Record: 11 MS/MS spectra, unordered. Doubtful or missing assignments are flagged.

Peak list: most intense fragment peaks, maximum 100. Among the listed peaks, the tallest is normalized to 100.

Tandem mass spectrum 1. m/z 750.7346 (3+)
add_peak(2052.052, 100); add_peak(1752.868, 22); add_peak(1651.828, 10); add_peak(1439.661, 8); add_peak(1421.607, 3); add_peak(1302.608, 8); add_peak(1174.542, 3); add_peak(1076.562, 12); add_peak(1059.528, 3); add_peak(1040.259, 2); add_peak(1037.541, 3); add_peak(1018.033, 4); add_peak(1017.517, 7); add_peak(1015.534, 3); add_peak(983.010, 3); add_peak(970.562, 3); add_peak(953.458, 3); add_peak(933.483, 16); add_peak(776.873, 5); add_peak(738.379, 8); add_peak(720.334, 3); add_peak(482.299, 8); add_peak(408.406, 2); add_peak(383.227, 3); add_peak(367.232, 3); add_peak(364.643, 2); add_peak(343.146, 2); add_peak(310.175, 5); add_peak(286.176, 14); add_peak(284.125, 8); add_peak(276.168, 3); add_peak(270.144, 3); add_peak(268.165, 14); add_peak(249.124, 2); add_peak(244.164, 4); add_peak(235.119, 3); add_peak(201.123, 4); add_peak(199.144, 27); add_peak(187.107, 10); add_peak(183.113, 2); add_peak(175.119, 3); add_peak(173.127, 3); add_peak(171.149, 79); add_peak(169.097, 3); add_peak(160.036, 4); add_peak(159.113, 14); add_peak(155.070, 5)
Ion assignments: 2052.052 y17; 171.149 a2; 199.144 b2; 1752.868 y14; 933.483 y15++; 159.113 internal VS-CO; 286.176 b3; 268.165 b3-H2O; 187.107 internal VS; 1651.828 y13; 1302.608 y10; 1439.661 y11; 738.379 y6; 1017.517 y17-H2O++; 310.175 y2; 776.873 y12++; 201.123 internal TV; 1018.033 y17-NH3++; 169.097 internal VS-H2O; 1174.542 y9; 1037.541 y8; 983.010 y16++; 367.232 b4-H2O; 173.127 internal TV-CO; 720.334 y11++; 183.113 internal TV-H2O
What it could be:
1) VVSVLTVLHQDWLNGKEYK plus a sodium ion in place of a proton (+21.982 Da), site not determined [strong, 90%]

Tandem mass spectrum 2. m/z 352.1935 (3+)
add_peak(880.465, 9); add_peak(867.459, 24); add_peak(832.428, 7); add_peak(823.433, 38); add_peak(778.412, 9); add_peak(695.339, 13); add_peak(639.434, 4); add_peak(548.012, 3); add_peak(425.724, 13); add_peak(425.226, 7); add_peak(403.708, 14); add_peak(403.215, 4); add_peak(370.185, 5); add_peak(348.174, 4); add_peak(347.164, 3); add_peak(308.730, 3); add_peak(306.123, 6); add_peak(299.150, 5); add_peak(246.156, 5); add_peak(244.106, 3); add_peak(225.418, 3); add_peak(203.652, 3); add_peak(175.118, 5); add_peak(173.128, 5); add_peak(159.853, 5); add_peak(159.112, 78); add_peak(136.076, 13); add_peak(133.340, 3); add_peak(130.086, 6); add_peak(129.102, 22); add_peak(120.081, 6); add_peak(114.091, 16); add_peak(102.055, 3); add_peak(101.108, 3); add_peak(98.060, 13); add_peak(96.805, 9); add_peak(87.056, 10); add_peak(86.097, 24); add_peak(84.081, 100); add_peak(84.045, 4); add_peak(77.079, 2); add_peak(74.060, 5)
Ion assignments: none
What it could be: unassigned

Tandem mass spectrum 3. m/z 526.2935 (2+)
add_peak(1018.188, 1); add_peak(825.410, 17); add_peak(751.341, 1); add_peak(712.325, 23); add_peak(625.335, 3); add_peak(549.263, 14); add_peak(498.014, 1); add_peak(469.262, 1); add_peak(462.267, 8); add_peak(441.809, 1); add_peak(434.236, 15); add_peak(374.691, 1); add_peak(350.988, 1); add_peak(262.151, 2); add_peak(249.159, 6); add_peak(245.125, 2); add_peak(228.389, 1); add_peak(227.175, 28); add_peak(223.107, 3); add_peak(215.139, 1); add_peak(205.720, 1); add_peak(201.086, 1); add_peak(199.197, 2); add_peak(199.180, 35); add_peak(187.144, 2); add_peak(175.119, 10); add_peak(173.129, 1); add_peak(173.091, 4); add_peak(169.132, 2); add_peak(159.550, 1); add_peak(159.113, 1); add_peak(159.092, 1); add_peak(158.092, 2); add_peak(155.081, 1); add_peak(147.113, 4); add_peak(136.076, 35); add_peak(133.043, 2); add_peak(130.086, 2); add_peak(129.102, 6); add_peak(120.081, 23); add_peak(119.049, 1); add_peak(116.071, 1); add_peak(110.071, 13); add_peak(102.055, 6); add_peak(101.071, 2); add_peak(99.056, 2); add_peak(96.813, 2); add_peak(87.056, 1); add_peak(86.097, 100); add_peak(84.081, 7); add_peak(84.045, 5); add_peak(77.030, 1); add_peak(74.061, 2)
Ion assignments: none
What it could be: none found

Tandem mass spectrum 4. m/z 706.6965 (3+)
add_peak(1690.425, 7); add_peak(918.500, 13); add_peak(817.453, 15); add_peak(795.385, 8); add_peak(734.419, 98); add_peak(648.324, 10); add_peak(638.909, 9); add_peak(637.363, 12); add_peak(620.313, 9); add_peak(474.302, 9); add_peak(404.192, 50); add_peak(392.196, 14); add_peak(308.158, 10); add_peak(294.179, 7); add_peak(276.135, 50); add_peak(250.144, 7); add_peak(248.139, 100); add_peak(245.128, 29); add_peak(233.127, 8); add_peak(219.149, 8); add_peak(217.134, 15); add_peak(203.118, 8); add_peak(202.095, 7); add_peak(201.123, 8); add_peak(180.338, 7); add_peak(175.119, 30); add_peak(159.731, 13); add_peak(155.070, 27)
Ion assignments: 248.139 a2; 734.419 y6; 404.192 b3; 276.135 b2; 175.119 y1; 245.128 internal PF; 217.134 internal PF-CO; 817.453 y7-CH4SO; 392.196 internal PFF; 918.500 y8-CH4SO; 637.363 y5; 474.302 y4; 795.385 b6
What it could be:
1) [+57.0215]-AFQPFFVELTM[+15.9949]PYSVIR [moderate, 75%]
2) none of these [very weak, 25%]

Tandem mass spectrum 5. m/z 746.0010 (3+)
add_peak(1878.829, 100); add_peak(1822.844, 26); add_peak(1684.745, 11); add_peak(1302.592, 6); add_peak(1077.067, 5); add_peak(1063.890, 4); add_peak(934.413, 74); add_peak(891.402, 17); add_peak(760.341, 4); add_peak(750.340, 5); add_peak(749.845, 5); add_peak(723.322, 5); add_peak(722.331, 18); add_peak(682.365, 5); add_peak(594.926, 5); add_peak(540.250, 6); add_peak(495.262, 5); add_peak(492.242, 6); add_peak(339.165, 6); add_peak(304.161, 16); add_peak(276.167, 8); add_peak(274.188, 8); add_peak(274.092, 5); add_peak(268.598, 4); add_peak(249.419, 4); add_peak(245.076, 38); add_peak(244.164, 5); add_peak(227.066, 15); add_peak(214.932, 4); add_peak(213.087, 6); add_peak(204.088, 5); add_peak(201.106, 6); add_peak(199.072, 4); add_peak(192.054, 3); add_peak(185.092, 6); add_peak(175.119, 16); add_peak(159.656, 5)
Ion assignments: 1878.829 y17; 934.413 y8; 245.076 b2; 722.331 y6; 891.402 y16++; 175.119 y1; 227.066 b2-H2O; 1684.745 y15; 276.167 y2; 492.242 y4; 1302.592 b12; 185.092 internal PD-CO; 213.087 internal PD; 750.340 y13++ isotope; 749.845 y13++
What it could be:
1) EDIPPADLSDQVPDTESETR, carrying a sodium ion in place of a proton (+21.982 Da) at an undetermined site [strong, 90%]

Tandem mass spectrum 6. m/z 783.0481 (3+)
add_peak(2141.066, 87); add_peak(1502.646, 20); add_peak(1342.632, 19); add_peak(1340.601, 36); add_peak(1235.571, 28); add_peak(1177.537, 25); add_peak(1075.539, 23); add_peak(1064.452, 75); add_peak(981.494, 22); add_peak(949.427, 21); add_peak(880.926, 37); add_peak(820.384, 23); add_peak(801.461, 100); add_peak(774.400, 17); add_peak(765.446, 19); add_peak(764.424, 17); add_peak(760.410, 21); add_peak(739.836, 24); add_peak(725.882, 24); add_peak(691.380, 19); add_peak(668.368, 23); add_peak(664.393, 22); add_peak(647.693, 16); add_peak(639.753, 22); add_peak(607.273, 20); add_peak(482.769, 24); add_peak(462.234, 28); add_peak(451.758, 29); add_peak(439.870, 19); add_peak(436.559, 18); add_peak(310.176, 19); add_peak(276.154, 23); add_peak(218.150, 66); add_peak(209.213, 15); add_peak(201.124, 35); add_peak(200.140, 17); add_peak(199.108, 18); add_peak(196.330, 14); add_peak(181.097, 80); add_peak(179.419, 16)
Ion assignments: 2141.066 y18-H2O; 1064.452 y8; 880.926 y14++; 1340.601 y10; 462.234 y3; 1177.537 y9; 276.154 y2; 820.384 y6; 949.427 y7
What it could be:
1) GMTPTVIAVHYLDETEQWEK [strong, 90%]
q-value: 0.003; Termini: one end was not made by the enzyme

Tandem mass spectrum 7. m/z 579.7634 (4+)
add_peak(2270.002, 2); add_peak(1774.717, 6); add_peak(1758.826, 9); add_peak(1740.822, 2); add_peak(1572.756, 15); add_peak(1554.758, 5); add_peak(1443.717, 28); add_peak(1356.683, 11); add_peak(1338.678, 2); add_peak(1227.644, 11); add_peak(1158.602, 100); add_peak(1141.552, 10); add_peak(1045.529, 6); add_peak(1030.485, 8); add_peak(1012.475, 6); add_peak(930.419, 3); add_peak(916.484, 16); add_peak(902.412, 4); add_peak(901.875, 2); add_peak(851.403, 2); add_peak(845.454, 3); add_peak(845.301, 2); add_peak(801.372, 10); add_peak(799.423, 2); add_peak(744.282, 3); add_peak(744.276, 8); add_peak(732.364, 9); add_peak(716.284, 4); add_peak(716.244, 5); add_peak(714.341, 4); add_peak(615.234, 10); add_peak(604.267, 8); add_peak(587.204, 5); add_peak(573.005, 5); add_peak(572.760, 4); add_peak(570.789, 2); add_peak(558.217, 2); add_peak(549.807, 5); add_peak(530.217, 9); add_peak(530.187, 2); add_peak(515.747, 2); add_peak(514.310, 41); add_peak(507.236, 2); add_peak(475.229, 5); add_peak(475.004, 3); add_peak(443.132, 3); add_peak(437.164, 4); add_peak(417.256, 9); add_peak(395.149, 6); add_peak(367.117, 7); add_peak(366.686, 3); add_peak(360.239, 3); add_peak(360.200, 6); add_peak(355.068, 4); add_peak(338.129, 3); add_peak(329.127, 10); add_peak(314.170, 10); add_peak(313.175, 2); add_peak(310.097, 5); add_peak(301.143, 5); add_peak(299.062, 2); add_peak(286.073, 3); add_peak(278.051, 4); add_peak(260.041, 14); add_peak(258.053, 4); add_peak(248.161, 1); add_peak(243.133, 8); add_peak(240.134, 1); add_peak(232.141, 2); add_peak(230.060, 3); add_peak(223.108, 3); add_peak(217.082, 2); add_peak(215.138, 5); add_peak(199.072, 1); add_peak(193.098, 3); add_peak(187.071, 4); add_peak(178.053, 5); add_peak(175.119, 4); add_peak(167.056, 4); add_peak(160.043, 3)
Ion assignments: none
What it could be: unidentified

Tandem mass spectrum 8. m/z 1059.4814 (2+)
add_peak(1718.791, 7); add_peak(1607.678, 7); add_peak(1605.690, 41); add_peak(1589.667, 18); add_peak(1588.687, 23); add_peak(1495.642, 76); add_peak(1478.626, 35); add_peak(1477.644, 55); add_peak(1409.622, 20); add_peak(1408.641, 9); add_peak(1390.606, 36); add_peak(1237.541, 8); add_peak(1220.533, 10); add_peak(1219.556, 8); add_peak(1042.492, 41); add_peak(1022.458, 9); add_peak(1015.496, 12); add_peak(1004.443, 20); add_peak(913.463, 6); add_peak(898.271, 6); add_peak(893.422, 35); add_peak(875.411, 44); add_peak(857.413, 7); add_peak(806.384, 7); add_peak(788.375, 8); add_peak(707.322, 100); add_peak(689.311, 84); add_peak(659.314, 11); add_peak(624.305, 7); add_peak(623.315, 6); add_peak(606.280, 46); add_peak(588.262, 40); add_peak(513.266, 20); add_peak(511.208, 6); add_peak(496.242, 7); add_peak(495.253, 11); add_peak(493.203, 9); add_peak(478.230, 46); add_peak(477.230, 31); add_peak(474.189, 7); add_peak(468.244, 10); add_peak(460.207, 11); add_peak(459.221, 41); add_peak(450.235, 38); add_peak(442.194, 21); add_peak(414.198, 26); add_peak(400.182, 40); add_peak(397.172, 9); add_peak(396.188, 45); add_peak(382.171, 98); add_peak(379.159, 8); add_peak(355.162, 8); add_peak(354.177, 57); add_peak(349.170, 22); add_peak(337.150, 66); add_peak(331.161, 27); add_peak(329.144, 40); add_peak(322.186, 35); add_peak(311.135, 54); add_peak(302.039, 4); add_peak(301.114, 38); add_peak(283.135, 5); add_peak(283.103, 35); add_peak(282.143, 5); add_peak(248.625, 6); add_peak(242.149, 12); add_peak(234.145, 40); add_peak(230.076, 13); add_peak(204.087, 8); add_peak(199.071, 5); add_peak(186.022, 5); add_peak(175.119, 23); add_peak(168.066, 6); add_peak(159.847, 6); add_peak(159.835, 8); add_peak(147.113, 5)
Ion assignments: none
What it could be: unidentified

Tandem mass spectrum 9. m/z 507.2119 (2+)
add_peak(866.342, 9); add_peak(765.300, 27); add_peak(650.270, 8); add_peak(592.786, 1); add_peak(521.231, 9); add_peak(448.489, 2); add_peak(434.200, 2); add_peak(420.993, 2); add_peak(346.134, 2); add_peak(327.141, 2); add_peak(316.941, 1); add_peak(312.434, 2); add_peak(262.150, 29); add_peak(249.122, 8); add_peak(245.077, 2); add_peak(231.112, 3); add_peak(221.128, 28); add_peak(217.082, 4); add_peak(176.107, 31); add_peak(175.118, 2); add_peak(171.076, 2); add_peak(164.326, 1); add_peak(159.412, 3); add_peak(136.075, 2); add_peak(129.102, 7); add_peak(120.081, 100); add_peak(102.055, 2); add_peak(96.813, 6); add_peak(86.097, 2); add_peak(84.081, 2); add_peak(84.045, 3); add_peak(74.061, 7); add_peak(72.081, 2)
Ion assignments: 120.081 imm. F; 262.150 y2; 221.128 a2; 765.300 y7; 521.231 y5; 866.342 y8; 650.270 y6; 249.122 b2; 74.061 imm. T; 217.082 internal TD; 84.045 imm. E-H2O; 231.112 b2-H2O; 346.134 b3-H2O; 245.077 internal DE; 434.200 y4; 175.118 y1; 102.055 imm. E
What it could be:
1) FTDESGDSR [very strong, 99%]
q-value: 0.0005; Termini: one end was not made by the enzyme

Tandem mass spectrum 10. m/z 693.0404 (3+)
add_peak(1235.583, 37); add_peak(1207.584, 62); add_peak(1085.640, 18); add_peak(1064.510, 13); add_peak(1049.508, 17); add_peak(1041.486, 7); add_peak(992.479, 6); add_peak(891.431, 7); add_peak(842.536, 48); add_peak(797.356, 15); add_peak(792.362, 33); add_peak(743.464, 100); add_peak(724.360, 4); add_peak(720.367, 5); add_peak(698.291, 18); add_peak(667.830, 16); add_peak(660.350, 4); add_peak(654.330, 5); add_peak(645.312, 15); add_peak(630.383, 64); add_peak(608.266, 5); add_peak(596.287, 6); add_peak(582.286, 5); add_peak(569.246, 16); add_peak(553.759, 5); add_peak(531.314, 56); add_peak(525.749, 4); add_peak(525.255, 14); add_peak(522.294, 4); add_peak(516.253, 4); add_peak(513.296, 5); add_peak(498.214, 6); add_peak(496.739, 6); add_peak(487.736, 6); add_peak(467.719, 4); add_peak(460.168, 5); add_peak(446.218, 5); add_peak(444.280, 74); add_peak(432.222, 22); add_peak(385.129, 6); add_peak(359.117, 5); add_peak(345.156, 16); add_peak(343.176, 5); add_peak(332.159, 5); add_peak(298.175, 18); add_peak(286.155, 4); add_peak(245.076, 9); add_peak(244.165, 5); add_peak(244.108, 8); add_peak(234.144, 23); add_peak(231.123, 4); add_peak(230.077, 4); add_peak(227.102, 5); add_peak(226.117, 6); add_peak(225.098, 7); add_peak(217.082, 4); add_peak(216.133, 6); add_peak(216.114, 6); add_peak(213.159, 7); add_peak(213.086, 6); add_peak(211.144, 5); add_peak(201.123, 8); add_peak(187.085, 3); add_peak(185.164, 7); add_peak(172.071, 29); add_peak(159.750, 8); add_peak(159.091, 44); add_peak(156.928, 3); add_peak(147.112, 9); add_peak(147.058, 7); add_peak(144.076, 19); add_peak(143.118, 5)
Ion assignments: 743.464 y7; 444.280 y4; 630.383 y6; 1207.584 a11; 531.314 y5; 842.536 y8; 159.091 imm. W; 1235.583 b11; 792.362 b7; 172.071 b2; 234.144 y2; 144.076 a2; 298.175 internal SPL; 1085.640 y10; 1049.508 b10; 667.830 b12++; 345.156 internal TGW; 645.312 b6-H2O; 525.255 b10++; 147.112 y1; 244.108 internal GW; 201.123 internal VT; 185.164 internal VL-CO; 213.159 internal VL; 891.431 b8; 487.736 b9-H2O++; 216.114 internal GW-CO; 496.739 b9++; 992.479 b9; 216.133 y2-H2O; 227.102 internal PE; 720.367 internal PEKHEV; 513.296 y5-H2O; 343.176 internal GWV; 332.159 b6++; 211.144 internal PL; 446.218 b8++; 724.360 b13++; 516.253 b10-H2O++; 286.155 internal WV
What it could be:
1) [+57.0215]-GGPEKHEVTGWVLVSPLSK [moderate, 65%]
2) none of these [very weak, 35%]

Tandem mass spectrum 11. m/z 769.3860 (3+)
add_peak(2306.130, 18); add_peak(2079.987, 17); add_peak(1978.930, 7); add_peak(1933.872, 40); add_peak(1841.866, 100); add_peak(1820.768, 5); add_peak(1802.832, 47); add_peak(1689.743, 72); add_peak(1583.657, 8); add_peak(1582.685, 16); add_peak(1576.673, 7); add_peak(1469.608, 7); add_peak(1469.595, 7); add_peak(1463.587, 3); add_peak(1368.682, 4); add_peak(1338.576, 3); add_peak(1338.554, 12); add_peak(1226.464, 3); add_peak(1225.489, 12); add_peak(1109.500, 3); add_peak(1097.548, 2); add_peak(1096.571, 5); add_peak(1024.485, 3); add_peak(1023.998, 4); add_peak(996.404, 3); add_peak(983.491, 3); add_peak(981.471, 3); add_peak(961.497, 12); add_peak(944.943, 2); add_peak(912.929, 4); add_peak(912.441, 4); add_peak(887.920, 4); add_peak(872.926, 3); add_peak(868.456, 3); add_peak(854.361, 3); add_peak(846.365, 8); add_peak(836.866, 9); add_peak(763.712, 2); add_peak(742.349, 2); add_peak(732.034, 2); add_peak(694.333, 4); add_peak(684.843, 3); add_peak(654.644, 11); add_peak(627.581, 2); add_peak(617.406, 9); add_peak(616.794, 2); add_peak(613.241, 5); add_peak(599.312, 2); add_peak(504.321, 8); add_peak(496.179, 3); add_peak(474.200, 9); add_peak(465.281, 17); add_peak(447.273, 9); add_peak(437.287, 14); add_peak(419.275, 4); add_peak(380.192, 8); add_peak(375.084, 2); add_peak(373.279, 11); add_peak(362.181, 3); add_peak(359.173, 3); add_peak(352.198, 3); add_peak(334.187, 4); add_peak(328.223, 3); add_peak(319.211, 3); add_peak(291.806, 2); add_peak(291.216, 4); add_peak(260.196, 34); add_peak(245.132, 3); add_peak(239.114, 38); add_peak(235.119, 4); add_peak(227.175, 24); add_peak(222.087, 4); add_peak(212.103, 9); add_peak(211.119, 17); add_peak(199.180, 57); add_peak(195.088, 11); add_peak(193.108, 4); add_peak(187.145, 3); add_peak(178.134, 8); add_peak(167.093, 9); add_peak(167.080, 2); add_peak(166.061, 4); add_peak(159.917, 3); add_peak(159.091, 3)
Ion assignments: none
What it could be: no reliable match

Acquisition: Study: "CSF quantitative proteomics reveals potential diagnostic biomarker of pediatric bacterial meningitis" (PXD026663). Species of origin: Homo sapiens. Protein cleavage by trypsin. Data acquired on Q Exactive. Charge deconvolution was applied to those fragments whose charge was readable.